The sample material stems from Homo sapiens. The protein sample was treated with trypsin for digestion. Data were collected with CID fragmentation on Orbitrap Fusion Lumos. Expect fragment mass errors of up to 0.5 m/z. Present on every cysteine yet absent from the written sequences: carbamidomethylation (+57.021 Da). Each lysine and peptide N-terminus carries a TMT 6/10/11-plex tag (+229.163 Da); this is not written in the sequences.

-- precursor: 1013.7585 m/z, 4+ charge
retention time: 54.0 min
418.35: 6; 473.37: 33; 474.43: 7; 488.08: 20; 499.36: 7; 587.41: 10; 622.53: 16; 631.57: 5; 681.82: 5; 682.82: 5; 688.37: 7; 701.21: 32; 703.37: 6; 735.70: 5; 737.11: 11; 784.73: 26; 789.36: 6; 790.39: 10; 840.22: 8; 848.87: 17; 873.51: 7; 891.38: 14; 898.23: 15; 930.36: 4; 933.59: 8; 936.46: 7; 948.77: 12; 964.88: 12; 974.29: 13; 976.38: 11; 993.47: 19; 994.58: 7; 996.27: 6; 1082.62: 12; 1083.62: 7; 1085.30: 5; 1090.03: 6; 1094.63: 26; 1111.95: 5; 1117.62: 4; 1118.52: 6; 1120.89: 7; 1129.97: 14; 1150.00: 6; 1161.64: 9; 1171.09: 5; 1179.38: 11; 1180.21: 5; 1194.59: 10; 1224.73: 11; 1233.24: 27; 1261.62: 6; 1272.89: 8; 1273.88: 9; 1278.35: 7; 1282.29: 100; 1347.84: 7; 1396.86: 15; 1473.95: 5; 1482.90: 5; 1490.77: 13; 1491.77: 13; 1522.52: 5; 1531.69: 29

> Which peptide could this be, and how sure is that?
STPSTSTTPTATQPTSLGQLAVQS(+79.97)PGQSNQTTNPK
Assignment confidence: fairly high, 85%
Other contenders: other - very low, 15%

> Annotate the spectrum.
{"b2": 418.35, "y2": 473.37, "y2 iso1": 474.43, "y3": 587.41, "y4": 688.37, "y11^2+": 701.21, "b5": 703.37, "y12^2+": 784.73, "y5": 789.36, "b6": 790.39, "y14-H3PO4^2+ or y13^2+": 848.87, "b7-H2O": 873.51, "b7": 891.38, "y14^2+": 898.23, "y15^2+": 933.59, "y18^2+": 1082.62, "b20-H2O^2+": 1085.30, "y19-H3PO4^2+": 1090.03, "y8": 1118.52, "b21^2+ or y19-H2O^2+": 1129.97, "b22^2+": 1179.38, "y21^2+": 1233.24, "b11": 1261.62, "b13": 1490.77, "b13 iso1": 1491.77}